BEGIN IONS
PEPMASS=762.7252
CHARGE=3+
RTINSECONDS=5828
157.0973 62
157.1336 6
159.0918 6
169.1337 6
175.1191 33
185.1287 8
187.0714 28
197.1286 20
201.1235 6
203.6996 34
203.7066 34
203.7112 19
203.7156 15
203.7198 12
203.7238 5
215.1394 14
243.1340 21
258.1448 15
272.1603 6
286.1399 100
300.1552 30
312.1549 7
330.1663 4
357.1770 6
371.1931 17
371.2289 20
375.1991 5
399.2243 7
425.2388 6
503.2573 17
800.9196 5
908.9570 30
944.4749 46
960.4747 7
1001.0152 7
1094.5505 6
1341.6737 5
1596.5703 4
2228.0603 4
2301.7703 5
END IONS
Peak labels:
m/z 157.0973: b(2)
m/z 157.1336: IA-CO internal
m/z 175.1191: y(1)
m/z 185.1287: IA internal
m/z 187.0714: GE internal
m/z 215.1394: EI-CO internal
m/z 243.1340: EI internal
m/z 258.1448: a(3)
m/z 272.1603: IAS internal
m/z 286.1399: b(3)
m/z 300.1552: GEI internal
m/z 312.1549: SEL-H2O internal
m/z 330.1663: SEL internal
m/z 371.1931: QLE internal
m/z 371.2289: a(4)
m/z 375.1991: y(3)
m/z 399.2243: b(4)
m/z 503.2573: y(4)
m/z 800.9196: y(13)^2
m/z 908.9570: y(15)^2
m/z 944.4749: y(16)^2
m/z 960.4747: y(8)
m/z 1001.0152: y(17)^2
m/z 1341.6737: y(11)-NH3
Proposed peptides:
1. VGEIASELEELRSQLEQAER 0.90
Molecular formula: C95H160N28O37
Monoisotopic mass: 2285.1499 Da
Cleavages seen: 9 of 19
Observed mass: 2285.154 Da

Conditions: Proteolysis was carried out with trypsin. MS/MS acquired on Q Exactive.